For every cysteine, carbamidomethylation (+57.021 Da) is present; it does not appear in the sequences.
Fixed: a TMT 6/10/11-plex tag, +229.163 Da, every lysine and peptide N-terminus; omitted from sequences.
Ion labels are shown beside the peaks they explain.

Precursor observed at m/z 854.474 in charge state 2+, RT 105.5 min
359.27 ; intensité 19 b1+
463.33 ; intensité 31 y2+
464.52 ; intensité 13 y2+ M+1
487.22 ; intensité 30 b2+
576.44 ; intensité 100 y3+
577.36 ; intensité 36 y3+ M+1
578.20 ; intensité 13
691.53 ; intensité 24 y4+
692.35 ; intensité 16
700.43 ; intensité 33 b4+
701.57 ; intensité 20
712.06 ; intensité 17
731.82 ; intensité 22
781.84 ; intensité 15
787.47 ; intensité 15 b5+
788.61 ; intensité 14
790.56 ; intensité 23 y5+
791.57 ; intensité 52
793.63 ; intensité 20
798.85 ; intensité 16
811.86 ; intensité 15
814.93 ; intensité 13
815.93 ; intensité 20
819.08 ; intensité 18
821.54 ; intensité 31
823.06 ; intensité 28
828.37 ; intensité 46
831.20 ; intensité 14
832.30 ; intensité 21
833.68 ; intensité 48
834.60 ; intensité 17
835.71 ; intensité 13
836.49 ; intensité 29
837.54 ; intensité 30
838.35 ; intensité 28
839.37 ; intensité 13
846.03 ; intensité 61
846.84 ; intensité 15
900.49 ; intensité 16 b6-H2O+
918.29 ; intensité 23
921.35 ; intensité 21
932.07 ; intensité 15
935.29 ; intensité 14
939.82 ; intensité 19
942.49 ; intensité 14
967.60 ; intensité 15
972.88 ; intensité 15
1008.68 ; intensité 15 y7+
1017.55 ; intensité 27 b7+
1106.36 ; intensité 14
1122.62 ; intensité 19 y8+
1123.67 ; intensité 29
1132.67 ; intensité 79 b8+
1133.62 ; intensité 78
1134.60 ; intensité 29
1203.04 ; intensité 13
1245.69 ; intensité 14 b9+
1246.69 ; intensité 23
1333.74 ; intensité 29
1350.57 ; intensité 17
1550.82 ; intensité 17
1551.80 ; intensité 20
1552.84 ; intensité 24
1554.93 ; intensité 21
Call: EQVNSMVDISK, probability 0.99
Modifications: only the fixed ones
Molecular formula: C67[13C]8H128N16[15N]2O24S
Backbone bonds with an ion: 9 of 10
Protein match: Intermediate conductance calcium-activated potassium channel protein 4 (KCNN4, O15554)
Location: 363-373
Neutral mass: 1706.933 Da
Residues the ladder does not order: S10-K11

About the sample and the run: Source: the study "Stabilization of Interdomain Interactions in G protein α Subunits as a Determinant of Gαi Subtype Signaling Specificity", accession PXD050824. This one is from Homo sapiens. Protein digestion was performed with trypsin. Fragmentation was carried out by CID, with Orbitrap Fusion as the instrument. Fragment tolerance: 0.5 m/z.